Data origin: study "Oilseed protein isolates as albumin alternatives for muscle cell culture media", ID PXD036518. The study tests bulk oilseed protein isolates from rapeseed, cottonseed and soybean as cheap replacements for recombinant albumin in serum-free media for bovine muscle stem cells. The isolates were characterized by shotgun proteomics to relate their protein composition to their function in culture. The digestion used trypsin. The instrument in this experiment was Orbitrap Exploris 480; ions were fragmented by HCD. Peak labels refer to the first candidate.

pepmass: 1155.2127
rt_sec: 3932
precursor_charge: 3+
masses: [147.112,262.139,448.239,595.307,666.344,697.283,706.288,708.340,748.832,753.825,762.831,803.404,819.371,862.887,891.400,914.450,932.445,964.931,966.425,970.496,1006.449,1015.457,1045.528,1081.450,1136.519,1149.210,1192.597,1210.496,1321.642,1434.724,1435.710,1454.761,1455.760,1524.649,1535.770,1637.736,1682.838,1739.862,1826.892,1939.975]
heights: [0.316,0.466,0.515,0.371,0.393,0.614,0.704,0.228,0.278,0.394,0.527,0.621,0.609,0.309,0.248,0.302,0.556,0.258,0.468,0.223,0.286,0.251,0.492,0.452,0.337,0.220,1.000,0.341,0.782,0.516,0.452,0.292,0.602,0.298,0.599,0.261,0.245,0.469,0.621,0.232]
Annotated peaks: 147.112 -> y1; 262.139 -> y2; 448.239 -> y4; 595.307 -> y5; 666.344 -> y6; 803.404 -> y7; 932.445 -> y8; 1045.528 -> y9; 1192.597 -> y10; 1321.642 -> y11; 1434.724 -> y12; 1535.770 -> y13; 1682.838 -> y14; 1739.862 -> y15; 1826.892 -> y16; 1939.975 -> y17; 970.496 -> y17^2; 708.340 -> b6; 966.425 -> b8; 1081.450 -> b9; 1210.496 -> b10; 706.288 -> b13^2; 1524.649 -> b14; 762.831 -> b14^2; 1637.736 -> b15; 819.371 -> b15^2; 862.887 -> b16^2; 891.400 -> b17^2; 964.931 -> b18^2; 1015.457 -> b19^2; 1136.519 -> b21^2; 697.283 -> b13-H2O^2; 753.825 -> b14-H2O^2; 1006.449 -> b19-H2O^2; 1149.210 -> precursor-H2O^3
Top candidate: GKHQQEEEN(deam)EGGSILSGFTLEFLEHAFSVDK
Assignment confidence: 0.98
Lower-ranked matches: none
Modified residues: deamidation on N9
Mass error: -1.5 ppm
Share of listed intensity explained: 89%
Backbone bonds with an ion: 21 of 30
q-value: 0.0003
Protein match: Glycinin G1 (GY1, P04776)
Protein's organism: Glycine max
Measured neutral mass: 3462.616 Da